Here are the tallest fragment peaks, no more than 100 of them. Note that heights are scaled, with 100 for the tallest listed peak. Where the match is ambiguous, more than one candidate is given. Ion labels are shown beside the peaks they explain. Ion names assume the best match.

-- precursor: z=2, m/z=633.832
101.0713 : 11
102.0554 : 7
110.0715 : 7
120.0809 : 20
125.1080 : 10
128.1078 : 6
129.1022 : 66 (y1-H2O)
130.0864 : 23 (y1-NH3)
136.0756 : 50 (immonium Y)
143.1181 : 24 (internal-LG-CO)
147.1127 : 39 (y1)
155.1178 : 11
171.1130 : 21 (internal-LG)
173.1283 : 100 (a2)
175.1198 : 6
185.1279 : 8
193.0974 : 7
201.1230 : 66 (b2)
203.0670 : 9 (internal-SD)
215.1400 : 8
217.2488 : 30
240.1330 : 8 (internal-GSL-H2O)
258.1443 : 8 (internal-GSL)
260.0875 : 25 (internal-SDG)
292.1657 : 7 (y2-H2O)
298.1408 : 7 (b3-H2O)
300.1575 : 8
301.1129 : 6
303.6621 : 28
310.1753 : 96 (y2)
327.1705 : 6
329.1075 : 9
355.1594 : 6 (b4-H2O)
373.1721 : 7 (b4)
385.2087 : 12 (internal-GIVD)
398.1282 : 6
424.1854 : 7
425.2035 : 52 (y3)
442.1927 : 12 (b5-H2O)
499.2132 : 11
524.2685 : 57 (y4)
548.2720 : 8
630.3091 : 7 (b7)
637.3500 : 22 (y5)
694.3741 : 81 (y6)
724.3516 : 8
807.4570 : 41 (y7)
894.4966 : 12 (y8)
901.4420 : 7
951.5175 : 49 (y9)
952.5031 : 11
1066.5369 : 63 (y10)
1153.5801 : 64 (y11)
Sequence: LSDGSLGIVDYK - confident
Modifications: none | Elemental formula: C56H91N13O20 | Theoretical neutral mass: 1265.6503 Da | Backbone bonds with an ion: 11 of 11 | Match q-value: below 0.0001 | Protein match: ATP-dependent helicase/deoxyribonuclease subunit B (rexB, Q8DT75) | Location: 883-894

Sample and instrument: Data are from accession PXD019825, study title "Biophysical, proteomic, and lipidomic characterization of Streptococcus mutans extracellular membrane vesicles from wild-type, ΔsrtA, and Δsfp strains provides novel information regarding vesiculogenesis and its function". The sample was prepared from Streptococcus mutans serotype C. Sample details: material: cytoplasmic membrane; medium: Terleckyj defined medium; genotype: wild type. Digested with trypsin. Mass spectrometer: Q Exactive HF.